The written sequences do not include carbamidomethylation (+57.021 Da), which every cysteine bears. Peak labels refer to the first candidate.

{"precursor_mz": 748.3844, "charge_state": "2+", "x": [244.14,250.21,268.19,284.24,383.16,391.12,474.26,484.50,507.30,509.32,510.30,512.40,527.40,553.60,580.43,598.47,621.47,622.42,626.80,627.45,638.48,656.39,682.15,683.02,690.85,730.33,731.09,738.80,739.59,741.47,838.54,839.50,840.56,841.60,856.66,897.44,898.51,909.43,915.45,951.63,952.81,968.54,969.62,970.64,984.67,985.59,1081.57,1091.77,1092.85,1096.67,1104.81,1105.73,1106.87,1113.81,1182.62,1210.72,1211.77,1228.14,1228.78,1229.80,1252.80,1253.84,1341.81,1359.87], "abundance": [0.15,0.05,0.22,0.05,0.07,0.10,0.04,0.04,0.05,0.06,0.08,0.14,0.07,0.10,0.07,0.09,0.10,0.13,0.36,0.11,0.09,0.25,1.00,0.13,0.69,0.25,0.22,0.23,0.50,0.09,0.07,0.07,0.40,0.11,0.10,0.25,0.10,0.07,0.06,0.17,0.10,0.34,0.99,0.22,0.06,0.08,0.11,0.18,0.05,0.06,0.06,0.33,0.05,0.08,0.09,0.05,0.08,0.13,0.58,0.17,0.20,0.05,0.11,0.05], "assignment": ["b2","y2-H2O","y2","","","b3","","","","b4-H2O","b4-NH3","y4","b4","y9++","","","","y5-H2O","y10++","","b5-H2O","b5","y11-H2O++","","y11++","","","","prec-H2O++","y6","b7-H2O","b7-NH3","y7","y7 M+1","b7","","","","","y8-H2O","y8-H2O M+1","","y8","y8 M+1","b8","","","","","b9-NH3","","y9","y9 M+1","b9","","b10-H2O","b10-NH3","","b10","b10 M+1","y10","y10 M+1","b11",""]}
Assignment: DQFK(+8.01)EVTQEDLK(+8.01)
Chance of being right: 0.99
Other possibilities: n/a
Modifications: a heavy SILAC label on K4 and a heavy SILAC label on K12; Calculated monoisotopic mass: 1494.7537 Da; Precursor error: +0.4 ppm; Bond coverage: 11 of 11; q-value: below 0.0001; Neutral mass: 1494.754 Da; Order not shown by the fragments: none

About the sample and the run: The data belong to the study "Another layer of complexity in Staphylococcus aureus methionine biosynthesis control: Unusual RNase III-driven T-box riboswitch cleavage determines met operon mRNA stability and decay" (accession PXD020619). This one is from Staphylococcus aureus subsp. aureus str. Newman. Experimental condition: strain: Newman; material: cells; medium: chemically defined medium without methionine; treatment: methionine addition after methionine deprivation; dose: 10 mM methionine. Protease for the digest: trypsin. Low-resolution MS/MS; allow 0.5 m/z on fragment masses.